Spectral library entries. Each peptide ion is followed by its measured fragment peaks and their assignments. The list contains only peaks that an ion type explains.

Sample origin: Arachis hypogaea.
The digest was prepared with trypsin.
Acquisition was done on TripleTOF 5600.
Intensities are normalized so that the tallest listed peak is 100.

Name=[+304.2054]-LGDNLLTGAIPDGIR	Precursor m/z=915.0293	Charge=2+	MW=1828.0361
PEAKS
{175.118, 29} (y1)
{305.213, 25} (cleaved tag)
{345.219, 100} (y3)
{390.296, 14} (a1)
{418.289, 50} (b1)
{540.272, 16} (y5-17)
{557.307, 56} (y5)
{590.352, 28} (b3)
{704.400, 30} (b4)
{798.457, 18} (y8)
{817.462, 18} (b5)
{930.558, 18} (b6)
{1013.585, 15} (b7-18)
{1159.654, 15} (b9)
{1239.688, 24} (y12)
{1272.730, 21} (b10)
{1354.721, 23} (y13)
{1411.767, 28} (y14)
{1484.850, 19} (b12)
END
Match confidence: 99%

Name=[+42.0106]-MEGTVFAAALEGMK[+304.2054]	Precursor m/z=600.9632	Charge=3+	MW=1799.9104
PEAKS
{102.056, 48} (E immonium)
{104.051, 39} (M immonium)
{146.064, 45} (a1)
{174.059, 72} (b1)
{214.117, 25} (int(AAA))
{303.098, 25} (b2)
{305.209, 29} (cleaved tag)
{360.122, 20} (b3)
{451.317, 100} (y1)
{461.169, 21} (b4)
{750.408, 25} (y4-18)
{768.415, 50} (y4)
{881.502, 19} (y5)
END
Match confidence: 99%

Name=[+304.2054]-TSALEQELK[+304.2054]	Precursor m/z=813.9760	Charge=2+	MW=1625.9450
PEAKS
{406.258, 53} (b1)
{451.325, 100} (y1)
{493.292, 53} (b2)
{546.320, 34} (b3-18)
{564.320, 72} (b3)
{564.391, 51} (y2)
{677.416, 81} (b4)
{805.480, 48} (prec-17^2)
{806.462, 82} (b5)
{1063.561, 68} (b7)
END
Match confidence: 99%